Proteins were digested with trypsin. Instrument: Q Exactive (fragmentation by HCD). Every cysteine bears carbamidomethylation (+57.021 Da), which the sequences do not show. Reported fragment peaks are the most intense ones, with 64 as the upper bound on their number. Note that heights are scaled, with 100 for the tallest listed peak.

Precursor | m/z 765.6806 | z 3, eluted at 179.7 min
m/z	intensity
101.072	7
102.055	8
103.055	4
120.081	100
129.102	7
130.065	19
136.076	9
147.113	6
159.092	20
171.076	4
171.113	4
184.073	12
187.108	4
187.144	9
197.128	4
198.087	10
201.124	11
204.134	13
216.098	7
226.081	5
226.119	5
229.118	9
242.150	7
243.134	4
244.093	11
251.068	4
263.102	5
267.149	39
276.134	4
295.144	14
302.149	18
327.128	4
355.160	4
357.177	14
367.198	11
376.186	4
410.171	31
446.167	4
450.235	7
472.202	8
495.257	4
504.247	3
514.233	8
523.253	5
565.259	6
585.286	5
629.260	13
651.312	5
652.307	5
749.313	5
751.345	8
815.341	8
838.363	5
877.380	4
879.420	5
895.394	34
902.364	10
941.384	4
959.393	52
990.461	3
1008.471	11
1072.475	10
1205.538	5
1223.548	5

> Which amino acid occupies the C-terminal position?
Lysine (K).

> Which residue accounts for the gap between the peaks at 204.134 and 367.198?
The step is 163.064; tyrosine (Y) has residue mass 163.063 and matches it.

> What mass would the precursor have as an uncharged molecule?
In daltons, 2294.020, from (m/z − 1.00728) × 3.

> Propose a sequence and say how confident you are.
1) FFDLQDLENTIGSWDM[+15.9949]YGK | very strong, 99%

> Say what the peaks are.
147.11 [y1] | 204.13 [y2] | 367.20 [y3] | 514.23 [y4] | 629.26 [y5] | 815.34 [y6] | 902.36 [y7] | 959.39 [y8] | 1072.48 [y9] | 295.14 [b2] | 410.17 [b3] | 523.25 [b4] | 651.31 [b5] | 879.42 [b7] | 1008.47 [b8] | 1223.55 [b10] | 129.10 [y1-H2O] | 187.11 [y2-NH3] | 450.24 [y4-CH4SO] | 565.26 [y5-CH4SO] | 751.35 [y6-CH4SO] | 895.39 [y8-CH4SO] | 941.38 [y8-H2O] | 749.31 [b6-NH3] | 990.46 [b8-H2O] | 1205.54 [b10-H2O] | 267.15 [a2] | 495.26 [a4] | 171.11 [internal IG] | 198.09 [internal NT-H2O] | 201.12 [internal DL-CO] | 216.10 [internal NT] | 229.12 [internal DL] | 242.15 [internal LQ] | 243.13 [internal LE] | 244.09 [internal QD] | 263.10 [internal FD] | 357.18 [internal DLQ] | 376.19 [internal FDL] | 446.17 [internal GSWD] | 472.20 [internal DLQD] | 504.25 [internal FDLQ] | 101.07 [immonium Q] | 102.06 [immonium E] | 120.08 [immonium F] | 136.08 [immonium Y] | 159.09 [immonium W]

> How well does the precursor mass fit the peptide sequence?
Theoretical m/z 765.6807; mass error -0.1 ppm.

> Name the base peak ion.
The ion immonium F gives the peak at m/z 120.081; it corresponds to the immonium ion of phenylalanine.